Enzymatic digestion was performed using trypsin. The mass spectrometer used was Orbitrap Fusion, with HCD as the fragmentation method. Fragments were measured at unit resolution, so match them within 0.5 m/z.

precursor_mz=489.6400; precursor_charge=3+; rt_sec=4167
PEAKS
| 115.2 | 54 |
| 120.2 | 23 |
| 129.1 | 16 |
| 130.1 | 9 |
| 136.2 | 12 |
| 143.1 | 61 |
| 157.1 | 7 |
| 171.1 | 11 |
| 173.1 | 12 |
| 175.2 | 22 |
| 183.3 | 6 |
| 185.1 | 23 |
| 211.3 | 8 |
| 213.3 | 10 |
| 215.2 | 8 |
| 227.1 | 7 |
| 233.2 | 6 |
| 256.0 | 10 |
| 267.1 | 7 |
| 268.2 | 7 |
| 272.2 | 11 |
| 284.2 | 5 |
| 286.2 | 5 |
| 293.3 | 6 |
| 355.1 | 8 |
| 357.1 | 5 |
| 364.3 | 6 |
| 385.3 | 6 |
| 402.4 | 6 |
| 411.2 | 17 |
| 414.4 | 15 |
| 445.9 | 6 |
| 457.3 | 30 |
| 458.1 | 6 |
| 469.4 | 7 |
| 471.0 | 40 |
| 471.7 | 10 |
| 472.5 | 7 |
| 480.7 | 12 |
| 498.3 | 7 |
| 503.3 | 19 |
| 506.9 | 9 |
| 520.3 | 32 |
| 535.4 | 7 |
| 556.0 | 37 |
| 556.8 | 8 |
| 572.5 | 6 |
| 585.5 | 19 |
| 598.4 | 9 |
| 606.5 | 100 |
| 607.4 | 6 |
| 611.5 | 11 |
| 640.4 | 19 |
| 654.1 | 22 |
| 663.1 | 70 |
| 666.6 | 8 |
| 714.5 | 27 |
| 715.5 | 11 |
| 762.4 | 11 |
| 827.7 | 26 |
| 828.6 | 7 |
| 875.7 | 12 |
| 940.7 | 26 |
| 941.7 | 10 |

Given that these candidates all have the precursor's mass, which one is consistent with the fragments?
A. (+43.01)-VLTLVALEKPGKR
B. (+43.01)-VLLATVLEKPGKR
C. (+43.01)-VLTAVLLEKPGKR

Option C.

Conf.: strong, 85%
Ion assignments: 175.2 (y1), 457.3 (y4), 585.5 (y5), 293.3 (y5²⁺), 714.5 (y6), 827.7 (y7), 414.4 (y7²⁺), 940.7 (y8), 471.0 (y8²⁺), 520.3 (y9²⁺), 556.0 (y10²⁺), 606.5 (y11²⁺), 663.1 (y12²⁺), 143.1 (b1), 640.4 (b6), 157.1 (y1-H2O), 286.2 (y2-NH3), 654.1 (y12-H2O²⁺), 115.2 (a1), 458.1 (y4 13C), 715.5 (y6 13C), 828.6 (y7 13C), 941.7 (y8 13C)